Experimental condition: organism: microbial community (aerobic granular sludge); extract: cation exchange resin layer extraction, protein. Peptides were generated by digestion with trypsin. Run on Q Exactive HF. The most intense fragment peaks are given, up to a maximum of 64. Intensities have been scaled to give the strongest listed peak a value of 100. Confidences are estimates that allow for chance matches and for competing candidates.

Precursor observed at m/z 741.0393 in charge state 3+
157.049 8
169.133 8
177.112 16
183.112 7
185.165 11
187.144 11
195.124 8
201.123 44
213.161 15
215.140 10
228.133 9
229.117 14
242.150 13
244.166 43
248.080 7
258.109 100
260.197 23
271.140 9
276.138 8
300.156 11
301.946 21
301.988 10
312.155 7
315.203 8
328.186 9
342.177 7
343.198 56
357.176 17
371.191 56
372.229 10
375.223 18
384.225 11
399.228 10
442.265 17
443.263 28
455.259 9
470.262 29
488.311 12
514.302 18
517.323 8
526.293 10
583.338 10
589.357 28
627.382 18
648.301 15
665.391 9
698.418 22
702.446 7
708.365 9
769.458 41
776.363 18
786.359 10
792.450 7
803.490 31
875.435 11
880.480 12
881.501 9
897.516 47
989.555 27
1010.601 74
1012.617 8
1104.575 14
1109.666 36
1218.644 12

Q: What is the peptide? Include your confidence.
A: DGSM(+15.99)KIQVGANDGETITIDLK
Reliability: very strong

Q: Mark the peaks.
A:
260.197,y2
375.223,y3
488.311,y4
589.357,y5
648.301,b6
702.446,y6
776.363,b7
803.490,y7
875.435,b8
989.555,y9
1104.575,y10
1218.644,y11

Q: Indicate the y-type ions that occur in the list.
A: y2, y3, y4, y5, y6, y7, y9, y10 and y11.

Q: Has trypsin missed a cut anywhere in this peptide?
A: 1; cleavage was missed after K5.

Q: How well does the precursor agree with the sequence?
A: The error is +0.8 ppm, given a calculated m/z of 741.0387.

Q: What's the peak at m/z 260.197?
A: The peak at m/z 260.197 is the ion y2, which here means the last 2 residues (LK), charge 1+.